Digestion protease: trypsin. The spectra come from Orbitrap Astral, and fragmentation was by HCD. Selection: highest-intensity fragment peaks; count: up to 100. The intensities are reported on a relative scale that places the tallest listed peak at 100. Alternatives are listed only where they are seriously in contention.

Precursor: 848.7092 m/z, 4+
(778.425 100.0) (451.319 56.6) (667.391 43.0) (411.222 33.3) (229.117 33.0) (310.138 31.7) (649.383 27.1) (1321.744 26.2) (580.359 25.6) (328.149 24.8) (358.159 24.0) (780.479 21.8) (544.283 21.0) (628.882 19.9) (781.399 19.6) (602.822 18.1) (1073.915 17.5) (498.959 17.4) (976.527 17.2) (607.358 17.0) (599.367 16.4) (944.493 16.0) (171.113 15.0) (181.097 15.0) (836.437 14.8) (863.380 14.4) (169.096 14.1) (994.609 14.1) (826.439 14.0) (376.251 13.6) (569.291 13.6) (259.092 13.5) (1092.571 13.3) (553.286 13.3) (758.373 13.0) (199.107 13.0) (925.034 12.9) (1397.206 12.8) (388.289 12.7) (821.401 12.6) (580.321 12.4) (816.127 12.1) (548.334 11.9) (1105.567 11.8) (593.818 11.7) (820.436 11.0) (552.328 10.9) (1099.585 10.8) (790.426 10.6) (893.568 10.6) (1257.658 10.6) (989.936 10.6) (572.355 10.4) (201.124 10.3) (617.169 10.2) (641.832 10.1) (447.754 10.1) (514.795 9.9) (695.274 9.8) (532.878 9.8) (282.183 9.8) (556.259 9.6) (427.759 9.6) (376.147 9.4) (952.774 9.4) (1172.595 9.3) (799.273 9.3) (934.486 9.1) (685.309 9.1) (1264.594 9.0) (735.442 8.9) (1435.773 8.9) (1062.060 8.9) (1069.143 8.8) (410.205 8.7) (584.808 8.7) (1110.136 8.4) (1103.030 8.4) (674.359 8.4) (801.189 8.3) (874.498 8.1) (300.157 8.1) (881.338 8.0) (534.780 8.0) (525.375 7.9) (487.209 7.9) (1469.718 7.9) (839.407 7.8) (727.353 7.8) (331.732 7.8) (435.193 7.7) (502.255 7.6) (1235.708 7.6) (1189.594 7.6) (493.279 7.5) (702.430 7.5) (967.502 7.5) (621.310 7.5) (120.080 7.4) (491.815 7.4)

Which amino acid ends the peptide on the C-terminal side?
Lysine, i.e. K.

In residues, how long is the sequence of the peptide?
26 residues long.

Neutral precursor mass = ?
Computed: 3390.808 Da. Method: (m/z − 1.00728) × 4.

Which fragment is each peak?
310.14: int TEP-18; 328.15: int TEP; 358.16: int EVE; 376.25: b1; 411.22: int PALE; 451.32: y1; 548.33: b3; 556.26: int PTEVE; 580.36: y2; 649.38: b4; 667.39: y3; 778.43: b5; 780.48: y4; 893.57: y5; 976.53: b7; 994.61: y6; 1105.57: b8; 1321.74: y9

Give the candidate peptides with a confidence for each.
(+304.21)-AATTEPTEVEEVVPALEPTETLLSEK(+304.21)
Match confidence: 0.99

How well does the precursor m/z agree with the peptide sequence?
The error is -2.3 ppm relative to the theoretical m/z of 848.7111.

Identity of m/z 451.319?
m/z 451.319 is identified as y1, representing the last residue (K), charge 1+.

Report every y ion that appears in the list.
y1, y2, y3, y4, y5, y6 and y9.

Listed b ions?
b1, b3, b4, b5, b7 and b8.